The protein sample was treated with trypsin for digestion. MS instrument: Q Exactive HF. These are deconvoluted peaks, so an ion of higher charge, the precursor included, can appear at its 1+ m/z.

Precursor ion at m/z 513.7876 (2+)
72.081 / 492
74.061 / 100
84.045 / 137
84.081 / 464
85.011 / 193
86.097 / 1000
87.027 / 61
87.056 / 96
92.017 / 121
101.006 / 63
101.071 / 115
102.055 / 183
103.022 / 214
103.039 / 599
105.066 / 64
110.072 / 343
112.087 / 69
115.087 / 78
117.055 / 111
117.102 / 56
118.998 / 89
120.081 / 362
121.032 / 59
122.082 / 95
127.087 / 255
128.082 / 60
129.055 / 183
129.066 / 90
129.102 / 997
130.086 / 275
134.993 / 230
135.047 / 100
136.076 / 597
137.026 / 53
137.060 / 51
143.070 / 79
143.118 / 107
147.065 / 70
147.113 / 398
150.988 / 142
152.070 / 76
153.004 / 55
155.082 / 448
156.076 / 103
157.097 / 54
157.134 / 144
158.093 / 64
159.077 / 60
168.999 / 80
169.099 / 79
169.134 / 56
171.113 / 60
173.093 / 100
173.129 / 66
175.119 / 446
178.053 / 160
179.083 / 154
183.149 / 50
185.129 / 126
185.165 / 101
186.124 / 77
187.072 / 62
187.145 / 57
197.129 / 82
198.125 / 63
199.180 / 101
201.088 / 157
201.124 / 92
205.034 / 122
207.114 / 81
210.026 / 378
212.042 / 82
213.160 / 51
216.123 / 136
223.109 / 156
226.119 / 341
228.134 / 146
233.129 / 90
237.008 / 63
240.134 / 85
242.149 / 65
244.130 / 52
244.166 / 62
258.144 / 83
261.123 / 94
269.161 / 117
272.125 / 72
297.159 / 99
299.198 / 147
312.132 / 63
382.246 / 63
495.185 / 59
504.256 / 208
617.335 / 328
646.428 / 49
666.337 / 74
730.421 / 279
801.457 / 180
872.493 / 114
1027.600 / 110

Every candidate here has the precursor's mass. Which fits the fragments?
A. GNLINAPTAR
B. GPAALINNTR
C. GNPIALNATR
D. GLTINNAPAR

(B)

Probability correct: 99%
Fragment matches: 175.119 -> y1, 504.256 -> y4, 617.335 -> y5, 730.421 -> y6, 801.457 -> y7, 872.493 -> y8, 155.082 -> b2, 226.119 -> b3, 297.159 -> b4, 158.093 -> y1-NH3, 127.087 -> a2, 198.125 -> a3, 269.161 -> a4, 240.134 -> internal PAA, 74.061 -> immonium T, 86.097 -> immonium L/I, 87.056 -> immonium N, 112.087 -> immonium R-NH3